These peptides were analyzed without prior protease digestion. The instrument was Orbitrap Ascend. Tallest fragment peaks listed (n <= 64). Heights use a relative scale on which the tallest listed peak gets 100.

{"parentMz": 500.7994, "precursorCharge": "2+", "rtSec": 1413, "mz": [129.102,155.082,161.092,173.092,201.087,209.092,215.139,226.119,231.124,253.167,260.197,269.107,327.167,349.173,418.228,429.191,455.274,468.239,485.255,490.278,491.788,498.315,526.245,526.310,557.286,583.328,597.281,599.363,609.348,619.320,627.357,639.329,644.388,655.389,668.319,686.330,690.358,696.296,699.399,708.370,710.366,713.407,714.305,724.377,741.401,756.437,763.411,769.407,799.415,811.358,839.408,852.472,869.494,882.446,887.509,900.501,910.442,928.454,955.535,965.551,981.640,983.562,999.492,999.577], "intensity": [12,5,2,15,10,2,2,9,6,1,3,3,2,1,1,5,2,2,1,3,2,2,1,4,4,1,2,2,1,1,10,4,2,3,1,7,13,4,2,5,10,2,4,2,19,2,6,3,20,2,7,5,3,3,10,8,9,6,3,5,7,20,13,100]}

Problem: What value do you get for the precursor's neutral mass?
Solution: It is 999.584 Da, since (m/z − 1.00728) × 2 gives that value.

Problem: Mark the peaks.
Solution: b7 = 741.401, b6 = 627.357, y8 = 887.509, b8-NH3 = 852.472, b5 = 526.310, b8 = 869.494, y2 = 260.197, a7 = 713.407, a6 = 599.363, b4 = 455.274, b7-NH3 = 724.377, a5 = 498.315, b6-H2O = 609.348, b2-NH3 = 253.167

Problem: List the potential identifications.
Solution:
  IRANATNKL [0.99]
Likely co-fragmented peptide: AELEKHMAA, 2+, precursor 500.25. Ions: y2 = 161.092, b2 = 201.087, y4 = 429.191, y5 = 557.286, y6 = 686.330, b6 = 708.370, y7 = 799.415, b7 = 839.408, b8 = 910.442, y8 = 928.454